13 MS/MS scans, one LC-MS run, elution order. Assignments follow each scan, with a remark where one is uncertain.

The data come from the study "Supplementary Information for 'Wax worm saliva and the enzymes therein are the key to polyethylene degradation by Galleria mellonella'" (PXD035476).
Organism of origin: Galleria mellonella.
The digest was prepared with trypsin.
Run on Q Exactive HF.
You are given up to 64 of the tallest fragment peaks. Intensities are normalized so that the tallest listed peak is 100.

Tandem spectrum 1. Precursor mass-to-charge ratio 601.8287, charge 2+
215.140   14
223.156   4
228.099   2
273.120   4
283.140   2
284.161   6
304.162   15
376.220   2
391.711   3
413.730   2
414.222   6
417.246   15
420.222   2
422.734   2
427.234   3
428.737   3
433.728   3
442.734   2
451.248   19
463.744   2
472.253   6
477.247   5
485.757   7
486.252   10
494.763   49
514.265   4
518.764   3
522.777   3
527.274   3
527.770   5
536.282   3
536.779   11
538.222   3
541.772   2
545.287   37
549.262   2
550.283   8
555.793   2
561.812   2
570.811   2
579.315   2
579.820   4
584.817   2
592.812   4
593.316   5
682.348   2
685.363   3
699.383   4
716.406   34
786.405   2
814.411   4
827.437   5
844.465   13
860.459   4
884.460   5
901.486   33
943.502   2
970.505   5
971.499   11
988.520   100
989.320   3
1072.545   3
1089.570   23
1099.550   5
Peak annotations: 304.162 = y2; 417.246 = y3; 716.406 = y5; 844.465 = y6; 422.734 = y6 2+; 901.486 = y7; 451.248 = y7 2+; 988.520 = y8; 494.763 = y8 2+; 1089.570 = y9; 545.287 = y9 2+; 215.140 = b2; 786.405 = b7; 699.383 = y5-NH3; 827.437 = y6-NH3; 413.730 = y6-H2O 2+; 414.222 = y6-NH3 2+; 884.460 = y7-NH3; 442.734 = y7-NH3 2+; 970.505 = y8-H2O; 971.499 = y8-NH3; 485.757 = y8-H2O 2+; 486.252 = y8-NH3 2+; 1072.545 = y9-NH3; 536.282 = y9-H2O 2+; 536.779 = y9-NH3 2+; 284.161 = b3-H2O; 593.316 = p-NH3 2+; 273.120 = internal-SGQ
Match: LTSGQNK(cam)IER
Match confidence: likely

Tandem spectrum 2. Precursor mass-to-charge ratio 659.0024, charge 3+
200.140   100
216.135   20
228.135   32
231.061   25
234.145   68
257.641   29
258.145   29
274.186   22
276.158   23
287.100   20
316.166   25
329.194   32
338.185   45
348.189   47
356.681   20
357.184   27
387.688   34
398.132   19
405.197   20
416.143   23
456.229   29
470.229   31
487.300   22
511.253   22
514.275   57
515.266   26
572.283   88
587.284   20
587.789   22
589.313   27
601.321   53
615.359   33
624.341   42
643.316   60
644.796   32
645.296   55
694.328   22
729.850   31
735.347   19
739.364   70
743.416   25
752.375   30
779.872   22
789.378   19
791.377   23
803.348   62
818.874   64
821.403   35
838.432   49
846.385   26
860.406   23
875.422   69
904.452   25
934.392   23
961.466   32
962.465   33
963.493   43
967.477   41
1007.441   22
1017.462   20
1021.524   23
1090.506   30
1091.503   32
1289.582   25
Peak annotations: 234.145 = y2; 348.189 = y3; 511.253 = y4; 624.341 = y5; 739.364 = y6; 838.432 = y7; 967.477 = y8; 589.313 = b5; 752.375 = b6; 216.135 = y2-H2O; 821.403 = y7-NH3; 572.283 = b5-NH3; 735.347 = b6-NH3
Match: GQFK(cam)AYKQEVDLYNSK
Match confidence: possible
Other candidates: (cam)-GQFKAYKQEVDLYNSK (unlikely)

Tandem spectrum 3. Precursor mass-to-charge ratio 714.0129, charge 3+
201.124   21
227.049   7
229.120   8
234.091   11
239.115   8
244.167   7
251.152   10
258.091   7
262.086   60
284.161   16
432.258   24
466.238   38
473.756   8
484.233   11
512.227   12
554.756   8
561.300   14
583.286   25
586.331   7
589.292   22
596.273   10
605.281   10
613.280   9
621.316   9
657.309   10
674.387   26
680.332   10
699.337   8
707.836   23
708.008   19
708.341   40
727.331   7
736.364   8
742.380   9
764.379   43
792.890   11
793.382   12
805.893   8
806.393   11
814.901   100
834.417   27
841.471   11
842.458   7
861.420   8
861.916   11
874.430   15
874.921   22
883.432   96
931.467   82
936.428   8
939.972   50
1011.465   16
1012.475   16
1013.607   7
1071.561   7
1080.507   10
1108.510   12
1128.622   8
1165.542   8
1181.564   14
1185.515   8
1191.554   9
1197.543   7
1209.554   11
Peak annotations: nothing assigned
Match: unknown

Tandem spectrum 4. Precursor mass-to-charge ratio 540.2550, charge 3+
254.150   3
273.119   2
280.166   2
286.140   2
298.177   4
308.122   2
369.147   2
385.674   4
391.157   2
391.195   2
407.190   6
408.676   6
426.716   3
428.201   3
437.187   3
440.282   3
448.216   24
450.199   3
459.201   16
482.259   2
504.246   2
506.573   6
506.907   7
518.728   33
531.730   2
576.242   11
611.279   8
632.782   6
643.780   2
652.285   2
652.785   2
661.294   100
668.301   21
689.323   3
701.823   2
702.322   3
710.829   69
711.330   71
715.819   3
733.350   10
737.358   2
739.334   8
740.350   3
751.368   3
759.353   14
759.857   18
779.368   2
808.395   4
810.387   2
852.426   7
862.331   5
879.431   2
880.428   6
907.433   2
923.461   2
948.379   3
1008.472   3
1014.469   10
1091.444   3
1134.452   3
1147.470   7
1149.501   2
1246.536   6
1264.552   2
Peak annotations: 391.195 = y3; 448.216 = y4; 611.279 = y5; 668.301 = y6; 739.334 = y7; 1014.469 = y10; 576.242 = y11 2+; 1264.552 = y12; 632.782 = y12 2+; 661.294 = y13 2+; 710.829 = y14 2+; 759.353 = y15 2+; 506.573 = y15 3+; 298.177 = b3; 733.350 = b8; 880.428 = b9; 1008.472 = b11; 273.119 = y2-NH3; 1134.452 = y11-NH3; 1246.536 = y12-H2O; 652.285 = y13-H2O 2+; 652.785 = y13-NH3 2+; 701.823 = y14-H2O 2+; 702.322 = y14-NH3 2+; 280.166 = b3-H2O; 852.426 = a9; 254.150 = internal-PVG; 308.122 = internal-GLD(na); 407.190 = internal-VGLD(na); 504.246 = internal-PVGLD(na); 506.907 = y15 3+ iso1; 711.330 = y14 2+ iso1; 759.857 = y15 2+ iso1
Match: TPVGLDAGFAGYGTDR plus a sodium ion in place of a proton (+21.982 Da), site not determined
Match confidence: probable

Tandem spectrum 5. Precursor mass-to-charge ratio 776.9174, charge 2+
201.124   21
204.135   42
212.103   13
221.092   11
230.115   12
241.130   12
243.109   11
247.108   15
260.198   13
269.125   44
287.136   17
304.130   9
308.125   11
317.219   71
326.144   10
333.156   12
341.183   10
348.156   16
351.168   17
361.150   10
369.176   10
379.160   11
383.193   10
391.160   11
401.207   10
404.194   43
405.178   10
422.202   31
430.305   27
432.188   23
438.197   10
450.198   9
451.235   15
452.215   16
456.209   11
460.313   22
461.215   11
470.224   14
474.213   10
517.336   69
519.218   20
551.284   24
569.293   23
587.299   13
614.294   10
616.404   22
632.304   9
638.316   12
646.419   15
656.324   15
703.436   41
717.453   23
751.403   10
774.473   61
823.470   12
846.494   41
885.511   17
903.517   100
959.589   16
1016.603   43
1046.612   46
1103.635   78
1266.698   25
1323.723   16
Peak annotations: nothing assigned
Match: unassigned

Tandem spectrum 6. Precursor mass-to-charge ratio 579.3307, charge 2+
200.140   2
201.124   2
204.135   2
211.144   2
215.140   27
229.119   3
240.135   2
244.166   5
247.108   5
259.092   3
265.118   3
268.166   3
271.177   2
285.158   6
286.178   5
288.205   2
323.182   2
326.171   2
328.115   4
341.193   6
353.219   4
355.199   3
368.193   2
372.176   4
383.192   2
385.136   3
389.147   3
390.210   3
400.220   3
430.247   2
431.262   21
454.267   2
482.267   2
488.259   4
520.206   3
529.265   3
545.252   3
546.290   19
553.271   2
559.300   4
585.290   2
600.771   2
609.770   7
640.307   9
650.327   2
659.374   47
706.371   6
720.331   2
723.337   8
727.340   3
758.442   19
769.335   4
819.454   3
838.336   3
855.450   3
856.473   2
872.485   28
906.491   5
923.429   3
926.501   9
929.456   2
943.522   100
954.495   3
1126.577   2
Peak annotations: 288.205 = y2; 431.262 = y3; 546.290 = y4; 659.374 = y5; 758.442 = y6; 872.485 = y7; 943.522 = y8; 215.140 = b2; 286.178 = b3; 400.220 = b4; 271.177 = y2-NH3; 529.265 = y4-NH3; 926.501 = y8-NH3; 268.166 = b3-H2O; 383.192 = b4-NH3; 201.124 = internal-ID-CO; 229.119 = internal-ID; 259.092 = internal-DE(me); 285.158 = internal-ANV; 372.176 = internal-IDE(me)
Match: TIANVIDE(me)IR
Match confidence: probable
Precursor mass error: +1.4 ppm
Stretches of unproven order: T1-I2, I9-R10

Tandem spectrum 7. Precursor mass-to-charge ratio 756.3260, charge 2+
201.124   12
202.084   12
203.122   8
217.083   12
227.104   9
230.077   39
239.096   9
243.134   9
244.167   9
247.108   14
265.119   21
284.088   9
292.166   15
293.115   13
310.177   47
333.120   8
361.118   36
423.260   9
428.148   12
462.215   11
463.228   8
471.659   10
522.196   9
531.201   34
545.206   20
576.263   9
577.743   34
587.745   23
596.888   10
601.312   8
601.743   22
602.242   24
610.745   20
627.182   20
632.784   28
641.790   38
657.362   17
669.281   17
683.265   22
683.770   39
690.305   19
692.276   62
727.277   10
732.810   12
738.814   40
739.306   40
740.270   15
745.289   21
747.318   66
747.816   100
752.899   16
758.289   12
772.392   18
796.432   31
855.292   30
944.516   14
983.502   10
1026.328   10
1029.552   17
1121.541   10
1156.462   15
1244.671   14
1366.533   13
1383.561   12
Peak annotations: 310.177 = y2; 423.260 = y3; 657.362 = y5; 772.392 = y6; 576.263 = y9 2+; 641.790 = y10 2+; 230.077 = b2; 361.118 = b3; 627.182 = b5; 740.270 = b6; 855.292 = b7; 292.166 = y2-H2O; 632.784 = y10-H2O 2+; 690.305 = y11-H2O 2+; 202.084 = a2; 333.120 = a3; 747.318 = p-H2O 2+; 747.816 = p-NH3 2+
Match: NDMVEIDSFLYK with a calcium ion in place of two protons (+37.947 Da); the site is not settled
Match confidence: probable

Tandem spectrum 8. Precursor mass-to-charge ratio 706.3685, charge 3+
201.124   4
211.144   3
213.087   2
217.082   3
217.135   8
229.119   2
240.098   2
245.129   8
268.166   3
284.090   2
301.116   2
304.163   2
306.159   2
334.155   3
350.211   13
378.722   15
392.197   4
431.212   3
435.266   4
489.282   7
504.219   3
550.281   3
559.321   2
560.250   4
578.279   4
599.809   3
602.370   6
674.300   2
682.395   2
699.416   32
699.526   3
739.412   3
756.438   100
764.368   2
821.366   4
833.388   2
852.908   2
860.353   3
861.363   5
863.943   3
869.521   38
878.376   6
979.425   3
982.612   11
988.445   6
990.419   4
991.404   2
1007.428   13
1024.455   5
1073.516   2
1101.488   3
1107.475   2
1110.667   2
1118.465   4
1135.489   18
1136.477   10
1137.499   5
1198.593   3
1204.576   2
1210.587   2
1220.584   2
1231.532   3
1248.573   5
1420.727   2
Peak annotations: 304.163 = y2; 489.282 = y3; 602.370 = y4; 699.416 = y5; 350.211 = y5 2+; 756.438 = y6; 378.722 = y6 2+; 869.521 = y7; 435.266 = y7 2+; 982.612 = y8; 1110.667 = y9; 245.129 = b2; 392.197 = b3; 578.279 = b4; 821.366 = b6; 878.376 = b7; 1007.428 = b8; 1135.489 = b9; 1248.573 = b10; 682.395 = y5-NH3; 739.412 = y6-NH3; 861.363 = b7-NH3; 1118.465 = b9-NH3; 1231.532 = b10-NH3; 217.135 = a2; 550.281 = a4; 1220.584 = a10; 211.144 = internal-PL; 268.166 = internal-IGP; 301.116 = internal-ENG; 306.159 = internal-FW-CO; 334.155 = internal-FW; 431.212 = internal-PFW; 560.250 = internal-PFWE; 674.300 = internal-PFWEN
Match: FPFWENGEQLIGPLK(cam)ER
Match confidence: likely

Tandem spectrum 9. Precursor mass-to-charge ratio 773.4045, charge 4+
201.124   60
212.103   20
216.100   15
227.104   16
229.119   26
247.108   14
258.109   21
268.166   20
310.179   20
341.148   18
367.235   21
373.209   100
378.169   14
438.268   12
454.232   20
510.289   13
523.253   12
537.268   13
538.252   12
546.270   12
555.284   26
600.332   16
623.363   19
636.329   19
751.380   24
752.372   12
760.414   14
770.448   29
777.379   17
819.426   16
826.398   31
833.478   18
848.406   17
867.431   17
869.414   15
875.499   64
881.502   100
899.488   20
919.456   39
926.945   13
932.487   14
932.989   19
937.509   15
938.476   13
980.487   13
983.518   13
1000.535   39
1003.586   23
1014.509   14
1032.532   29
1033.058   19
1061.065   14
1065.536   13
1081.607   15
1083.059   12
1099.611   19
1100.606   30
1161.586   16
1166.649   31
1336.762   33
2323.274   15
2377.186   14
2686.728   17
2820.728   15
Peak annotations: 373.209 = y3; 819.426 = y15 2+; 932.989 = y17 2+; 1033.058 = y19 2+; 212.103 = b2; 341.148 = b3; 454.232 = b4; 555.284 = b5; 826.398 = b8; 537.268 = b5-H2O; 538.252 = b5-NH3
Match: NPELTVGDVTTVNLTMLHGGIQN(deam)NVVPEK
Match confidence: possible
Other candidates: NPELTVGDVTTVNLTMLHGGIQNN(deam)VVPEK (unlikely); NPELTVGDVTTVNLTMLHGGIQ(deam)NNVVPEK (unlikely)

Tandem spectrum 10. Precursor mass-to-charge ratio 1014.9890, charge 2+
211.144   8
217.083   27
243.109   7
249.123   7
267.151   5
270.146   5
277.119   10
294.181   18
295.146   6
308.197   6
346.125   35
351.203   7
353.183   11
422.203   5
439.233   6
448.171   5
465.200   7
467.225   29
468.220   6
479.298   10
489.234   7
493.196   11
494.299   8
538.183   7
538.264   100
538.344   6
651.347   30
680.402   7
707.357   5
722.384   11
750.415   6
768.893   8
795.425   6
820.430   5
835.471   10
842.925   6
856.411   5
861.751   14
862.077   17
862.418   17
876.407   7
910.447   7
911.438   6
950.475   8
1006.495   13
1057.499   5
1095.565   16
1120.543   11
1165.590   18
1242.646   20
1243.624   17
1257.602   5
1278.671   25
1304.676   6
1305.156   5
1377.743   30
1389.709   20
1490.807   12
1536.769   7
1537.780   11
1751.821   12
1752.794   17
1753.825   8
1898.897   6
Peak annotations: 294.181 = y2; 494.299 = y4; 680.402 = y6; 795.425 = y7; 910.447 = y8; 1095.565 = y9; 1242.646 = y10; 1389.709 = y11; 1536.769 = y12; 768.893 = y12 2+; 217.083 = b2; 346.125 = b3; 493.196 = b4; 465.200 = a4; 1537.780 = y12 iso1
Match: SEEFFFFK(cam)DDSVSLFK
Match confidence: likely

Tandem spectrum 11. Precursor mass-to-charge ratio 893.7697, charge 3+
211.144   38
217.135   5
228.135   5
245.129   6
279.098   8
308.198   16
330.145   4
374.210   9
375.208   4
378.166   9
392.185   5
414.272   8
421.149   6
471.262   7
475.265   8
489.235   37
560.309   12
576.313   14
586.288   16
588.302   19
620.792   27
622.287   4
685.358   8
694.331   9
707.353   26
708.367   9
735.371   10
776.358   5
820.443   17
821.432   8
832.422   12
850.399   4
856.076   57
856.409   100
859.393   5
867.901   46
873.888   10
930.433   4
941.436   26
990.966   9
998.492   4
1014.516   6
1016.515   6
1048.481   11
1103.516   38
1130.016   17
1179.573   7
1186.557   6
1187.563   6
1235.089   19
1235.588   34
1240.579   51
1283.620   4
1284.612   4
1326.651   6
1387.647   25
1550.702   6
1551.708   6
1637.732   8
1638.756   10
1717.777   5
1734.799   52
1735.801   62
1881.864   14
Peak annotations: 475.265 = y4; 576.313 = y5; 707.353 = y6; 820.443 = y7; 1103.516 = y10; 1240.579 = y11; 620.792 = y11 2+; 1387.647 = y12; 694.331 = y12 2+; 1550.702 = y13; 1637.732 = y14; 1734.799 = y15; 867.901 = y15 2+; 1881.864 = y16; 941.436 = y16 2+; 990.966 = y17 2+; 1048.481 = y18 2+; 1130.016 = y19 2+; 1186.557 = y20 2+; 1235.089 = y21 2+; 1283.620 = y22 2+; 856.076 = y22 3+; 211.144 = b2; 308.198 = b3; 930.433 = b16 2+; 1717.777 = y15-NH3; 859.393 = y15-NH3 2+; 217.135 = internal-FP-CO; 245.129 = internal-FP; 279.098 = internal-YD; 374.210 = internal-PIY; 378.166 = internal-YDV; 392.185 = internal-IYD; 421.149 = internal-HN(-nh3)GE; 471.262 = internal-PPIY; 489.235 = internal-PIYD; 586.288 = internal-PPIYD; 588.302 = internal-PIYDV; 685.358 = internal-PPIYDV; 735.371 = internal-PIYDVF; 856.409 = y22 3+ iso1; 1235.588 = y21 2+ iso1; 1551.708 = y13 iso1; 1735.801 = y15 iso1
Match: IPPIYDVFPSYFHN(-nh3)GEIMTTAQR
Match confidence: likely

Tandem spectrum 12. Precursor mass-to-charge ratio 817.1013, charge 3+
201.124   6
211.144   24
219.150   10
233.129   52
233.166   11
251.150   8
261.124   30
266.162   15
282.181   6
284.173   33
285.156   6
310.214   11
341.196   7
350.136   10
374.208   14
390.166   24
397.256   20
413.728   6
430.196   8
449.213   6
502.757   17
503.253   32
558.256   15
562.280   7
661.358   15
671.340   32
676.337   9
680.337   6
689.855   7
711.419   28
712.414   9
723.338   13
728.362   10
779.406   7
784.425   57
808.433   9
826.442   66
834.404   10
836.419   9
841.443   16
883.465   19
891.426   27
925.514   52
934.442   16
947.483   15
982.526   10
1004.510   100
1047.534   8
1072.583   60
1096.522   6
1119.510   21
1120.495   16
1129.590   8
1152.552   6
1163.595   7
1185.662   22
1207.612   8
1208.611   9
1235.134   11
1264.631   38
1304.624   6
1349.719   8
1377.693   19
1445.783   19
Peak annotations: 284.173 = y2; 397.256 = y3; 711.419 = y6; 826.442 = y7; 413.728 = y7 2+; 925.514 = y8; 1072.583 = y9; 1185.662 = y10; 1445.783 = y12; 779.406 = y19 3+; 211.144 = b2; 282.181 = b3; 728.362 = b6; 841.443 = b7; 1004.510 = b8; 1264.631 = b10; 1377.693 = b11; 266.162 = y2-H2O; 808.433 = y7-H2O; 1349.719 = a11; 233.129 = internal-PY-CO; 251.150 = internal-LH; 261.124 = internal-PY; 350.136 = internal-YE(cam); 374.208 = internal-IYP; 430.196 = internal-DSNI; 723.338 = internal-PYE(cam)IY
Match: IPAPYE(cam)IYPYLFVDSNILHK
Match confidence: likely

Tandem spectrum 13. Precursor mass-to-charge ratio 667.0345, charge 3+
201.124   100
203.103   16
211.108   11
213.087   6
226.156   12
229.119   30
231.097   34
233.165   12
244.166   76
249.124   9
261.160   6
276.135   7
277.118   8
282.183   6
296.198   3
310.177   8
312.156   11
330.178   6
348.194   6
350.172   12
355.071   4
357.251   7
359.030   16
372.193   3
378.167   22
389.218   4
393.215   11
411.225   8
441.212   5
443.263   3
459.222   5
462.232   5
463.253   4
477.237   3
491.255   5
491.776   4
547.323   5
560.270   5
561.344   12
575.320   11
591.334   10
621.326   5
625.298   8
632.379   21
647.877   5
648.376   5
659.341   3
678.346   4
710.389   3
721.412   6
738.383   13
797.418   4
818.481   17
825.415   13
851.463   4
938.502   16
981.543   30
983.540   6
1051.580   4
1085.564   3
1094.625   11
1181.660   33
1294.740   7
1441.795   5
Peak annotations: 244.166 = y2; 357.251 = y3; 561.344 = y5; 632.379 = y6; 818.481 = y7; 981.543 = y8; 1094.625 = y9; 1181.660 = y10; 591.334 = y10 2+; 1294.740 = y11; 647.877 = y11 2+; 721.412 = y12 2+; 229.119 = b2; 226.156 = y2-H2O; 211.108 = b2-H2O; 310.177 = b3-H2O; 411.225 = b4-H2O; 201.124 = a2; 203.103 = internal-TE-CO; 213.087 = internal-TE-H2O; 231.097 = internal-TE; 233.165 = internal-FL-CO; 249.124 = internal-EF-CO; 261.160 = internal-FL; 276.135 = internal-AGF; 277.118 = internal-EF; 348.194 = internal-FLS; 350.172 = internal-YK(cm); 378.167 = internal-TEF; 389.218 = internal-AGFI; 463.253 = internal-LYK(cm); 477.237 = internal-VTEF; 491.255 = internal-TEFL; 648.376 = y11 2+ iso1
Match: EVVTEFLSLYK(cm)AGFIPK
Match confidence: likely